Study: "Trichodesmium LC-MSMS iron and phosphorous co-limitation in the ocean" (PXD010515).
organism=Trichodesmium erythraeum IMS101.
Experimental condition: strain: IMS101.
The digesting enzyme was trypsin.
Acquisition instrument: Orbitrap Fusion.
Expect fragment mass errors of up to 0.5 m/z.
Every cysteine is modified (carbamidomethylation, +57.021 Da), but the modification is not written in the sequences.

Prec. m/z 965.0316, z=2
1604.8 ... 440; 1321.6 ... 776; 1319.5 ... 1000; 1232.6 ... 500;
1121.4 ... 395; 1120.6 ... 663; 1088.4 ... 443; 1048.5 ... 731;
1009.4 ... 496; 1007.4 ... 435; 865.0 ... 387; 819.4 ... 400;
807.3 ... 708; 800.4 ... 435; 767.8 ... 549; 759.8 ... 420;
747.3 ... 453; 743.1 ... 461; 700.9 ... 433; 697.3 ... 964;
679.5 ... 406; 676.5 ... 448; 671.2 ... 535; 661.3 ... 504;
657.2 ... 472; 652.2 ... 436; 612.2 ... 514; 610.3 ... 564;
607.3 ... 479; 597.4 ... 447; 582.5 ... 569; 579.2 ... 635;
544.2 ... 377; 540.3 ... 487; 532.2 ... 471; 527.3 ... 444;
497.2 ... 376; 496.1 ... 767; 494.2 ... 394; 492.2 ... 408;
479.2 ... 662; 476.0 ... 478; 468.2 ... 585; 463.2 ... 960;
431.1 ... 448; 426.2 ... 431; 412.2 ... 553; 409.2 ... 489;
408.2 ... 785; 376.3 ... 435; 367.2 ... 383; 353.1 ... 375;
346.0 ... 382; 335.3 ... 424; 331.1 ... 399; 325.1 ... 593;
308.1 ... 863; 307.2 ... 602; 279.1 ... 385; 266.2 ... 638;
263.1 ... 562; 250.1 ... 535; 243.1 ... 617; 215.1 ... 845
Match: NPLTALSLALETLESTQK [90%]
Modified residues: none | Elemental formula: C84H145N21O30 | Calculated mass: 1928.0466 Da | Precursor error: +1.0 ppm | Share of listed intensity explained: 21% | Bond coverage: 7 of 17 | Measured neutral mass: 1928.049 Da
Fragment annotation:
1604.8 ... 440 (y(15)); 1321.6 ... 776 (unknown); 1319.5 ... 1000 (y(12)); 1232.6 ... 500 (y(11));
1121.4 ... 395 (unknown); 1120.6 ... 663 (unknown); 1088.4 ... 443 (unknown); 1048.5 ... 731 (y(9));
1009.4 ... 496 (unknown); 1007.4 ... 435 (unknown); 865.0 ... 387 (unknown); 819.4 ... 400 (unknown);
807.3 ... 708 (unknown); 800.4 ... 435 (unknown); 767.8 ... 549 (unknown); 759.8 ... 420 (unknown);
747.3 ... 453 (unknown); 743.1 ... 461 (unknown); 700.9 ... 433 (unknown); 697.3 ... 964 (b(7));
679.5 ... 406 (unknown); 676.5 ... 448 (unknown); 671.2 ... 535 (unknown); 661.3 ... 504 (unknown);
657.2 ... 472 (unknown); 652.2 ... 436 (unknown); 612.2 ... 514 (unknown); 610.3 ... 564 (b(6));
607.3 ... 479 (unknown); 597.4 ... 447 (unknown); 582.5 ... 569 (unknown); 579.2 ... 635 (unknown);
544.2 ... 377 (unknown); 540.3 ... 487 (unknown); 532.2 ... 471 (unknown); 527.3 ... 444 (unknown);
497.2 ... 376 (unknown); 496.1 ... 767 (unknown); 494.2 ... 394 (unknown); 492.2 ... 408 (unknown);
479.2 ... 662 (b(5)-H2O); 476.0 ... 478 (unknown); 468.2 ... 585 (unknown); 463.2 ... 960 (y(4));
431.1 ... 448 (unknown); 426.2 ... 431 (b(4)); 412.2 ... 553 (unknown); 409.2 ... 489 (unknown);
408.2 ... 785 (unknown); 376.3 ... 435 (y(3)); 367.2 ... 383 (unknown); 353.1 ... 375 (unknown);
346.0 ... 382 (unknown); 335.3 ... 424 (unknown); 331.1 ... 399 (unknown); 325.1 ... 593 (b(3));
308.1 ... 863 (unknown); 307.2 ... 602 (unknown); 279.1 ... 385 (unknown); 266.2 ... 638 (unknown);
263.1 ... 562 (unknown); 250.1 ... 535 (unknown); 243.1 ... 617 (unknown); 215.1 ... 845 (unknown)